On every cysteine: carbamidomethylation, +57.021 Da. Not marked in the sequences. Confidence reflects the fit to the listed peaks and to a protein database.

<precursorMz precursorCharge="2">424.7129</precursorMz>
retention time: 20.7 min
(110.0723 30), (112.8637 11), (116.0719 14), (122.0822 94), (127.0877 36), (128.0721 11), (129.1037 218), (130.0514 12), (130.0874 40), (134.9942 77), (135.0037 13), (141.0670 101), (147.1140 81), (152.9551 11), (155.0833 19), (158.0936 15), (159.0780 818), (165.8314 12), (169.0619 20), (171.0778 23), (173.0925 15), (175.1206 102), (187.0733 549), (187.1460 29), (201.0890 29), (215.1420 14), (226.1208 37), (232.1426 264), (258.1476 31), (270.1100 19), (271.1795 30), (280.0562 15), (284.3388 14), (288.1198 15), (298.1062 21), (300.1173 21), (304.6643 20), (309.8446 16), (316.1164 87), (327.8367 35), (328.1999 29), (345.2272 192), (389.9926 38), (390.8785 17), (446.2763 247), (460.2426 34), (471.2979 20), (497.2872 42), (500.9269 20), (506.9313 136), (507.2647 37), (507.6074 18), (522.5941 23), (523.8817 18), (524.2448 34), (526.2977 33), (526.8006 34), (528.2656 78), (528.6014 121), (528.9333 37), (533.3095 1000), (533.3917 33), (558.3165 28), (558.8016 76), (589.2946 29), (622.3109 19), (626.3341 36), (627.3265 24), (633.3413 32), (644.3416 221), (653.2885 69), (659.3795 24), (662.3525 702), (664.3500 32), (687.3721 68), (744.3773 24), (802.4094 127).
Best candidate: DAESTLGR (99%)
Modified residues: none | Molecular formula: C33H57N11O15 | Calculated mass: 847.4036 Da | Intensity explained: 65% | Protein match: Terminal nucleotidyltransferase 4A (TENT4A, Q5XG87) | Species: Homo sapiens
Fragment assignments: 158.0936 = y1-NH3; 159.0780 = a2; 169.0619 = b2-H2O; 173.0925 = internal AE-CO; 175.1206 = y1; 187.0733 = b2; 187.1460 = internal TL-CO; 201.0890 = internal AE; 215.1420 = internal TL; 232.1426 = y2; 288.1198 = a3; 298.1062 = b3-H2O; 316.1164 = b3; 328.1999 = y3-NH3; 345.2272 = y3; 446.2763 = y4; 533.3095 = y5; 644.3416 = y6-H2O; 662.3525 = y6

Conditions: The biological material was derived from Homo sapiens. The proteins underwent trypsin digestion. The peptide ions were fragmented by HCD.